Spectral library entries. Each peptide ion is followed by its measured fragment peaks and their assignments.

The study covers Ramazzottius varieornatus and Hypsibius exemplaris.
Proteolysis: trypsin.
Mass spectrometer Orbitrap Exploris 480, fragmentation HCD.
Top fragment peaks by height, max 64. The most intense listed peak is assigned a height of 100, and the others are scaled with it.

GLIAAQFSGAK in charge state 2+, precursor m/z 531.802
129.102 <5> [y1-H2O] 136.076 <6> 143.118 <43> [a2] 147.113 <5> [y1] 157.134 <14> [internal IA-CO]
171.113 <24> [b2] 184.530 <4> 185.129 <11> [internal IA] 200.104 <8> [internal AQ] 239.176 <6>
258.239 <4> 271.139 <6> [internal AAQ] 275.172 <8> [y3] 284.199 <18> [b3] 313.188 <4>
362.204 <13> [y4] 509.271 <20> [y5] 619.319 <5> [y6-H2O] 620.314 <8> [y6-NH3] 637.336 <15> [y6]
708.368 <54> [y7] 779.405 <100> [y8] 892.492 <26> [y9]
Posterior probability: 99%

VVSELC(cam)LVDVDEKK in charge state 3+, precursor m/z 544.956
171.149 <100> [a2] 185.165 <26> [internal LV-CO] 199.145 <17> [b2] 213.160 <19> [internal LV] 217.082 <31> [internal SE]
246.126 <12> [internal LC(cam)-CO] 274.122 <21> [internal LC(cam)] 330.168 <23> [internal SEL] 344.971 <11> 400.230 <14>
519.279 <13> [y4] 609.826 <18> [y10++] 618.343 <19> [y5] 644.639 <16> 733.379 <60> [y6]
802.423 <16> 832.441 <52> [y7] 876.458 <18> 945.517 <60> [y8] 1105.562 <35> [y9]
1218.643 <15> [y10]
Posterior probability: 99%

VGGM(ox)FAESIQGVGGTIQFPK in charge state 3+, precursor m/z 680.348
157.097 <7> [b2] 159.092 <17> 172.624 <7> 173.130 <7> 214.119 <13> [b3]
242.150 <11> [internal IQ] 244.166 <28> [y2] 261.329 <6> 272.175 <11> 285.156 <14> [internal QGV]
361.162 <7> 391.233 <12> [y3] 398.679 <6> 413.144 <7> 445.227 <7>
519.292 <9> [y4] 547.254 <8> 573.803 <8> 579.253 <9> [b6] 708.298 <9> [b7]
760.406 <9> 777.330 <20> [b8-H2O] 790.451 <15> [y7] 795.331 <13> [b8] 847.467 <100> [y8]
849.489 <10> 890.417 <8> 1003.557 <51> [y10] 1061.542 <8> 1075.537 <15>
1114.572 <8> 1872.844 <8>
Posterior probability: 99%

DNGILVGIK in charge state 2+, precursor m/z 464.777
98.023 <2> 115.051 <3> 129.102 <13> [y1-H2O] 130.086 <14> [y1-NH3] 133.061 <7>
143.045 <9> 143.118 <12> [internal GI-CO] 147.113 <35> [y1] 171.112 <4> [internal GI] 172.072 <4> [internal NG]
175.119 <2> 184.072 <3> 185.056 <24> 185.166 <5> [internal LV-CO] 195.040 <13>
202.082 <15> [a2] 212.067 <10> [b2-H2O] 213.051 <17> [b2-NH3] 213.160 <7> [internal LV] 222.125 <2>
230.077 <35> [b2] 240.134 <7> 250.119 <7> 252.062 <2> 260.197 <7> [y2]
269.088 <13> [b3-H2O] 270.071 <3> [b3-NH3] 270.181 <17> [internal LVG] 276.512 <2> 284.197 <9> [internal GIL]
285.157 <3> [internal NGI] 287.099 <31> [b3] 295.140 <4> 317.219 <55> [y3] 319.140 <3>
327.203 <2> 337.151 <38> 341.222 <3> 354.179 <3> 355.162 <48>
355.271 <12> 372.189 <5> [a4] 383.158 <10> [b4-NH3] 383.267 <6> [internal GILV] 389.745 <3>
400.183 <2> [b4] 412.295 <2> 416.287 <41> [y4] 440.287 <5> 468.252 <2>
478.228 <2> 496.244 <2> [b5-NH3] 525.370 <2> 529.372 <100> [y5] 553.372 <2>
642.455 <12> [y6] 699.476 <56> [y7] 715.408 <3> 778.489 <5> 779.467 <2>
796.502 <4> 807.490 <2> 816.464 <3> 824.503 <2>
Posterior probability: 99%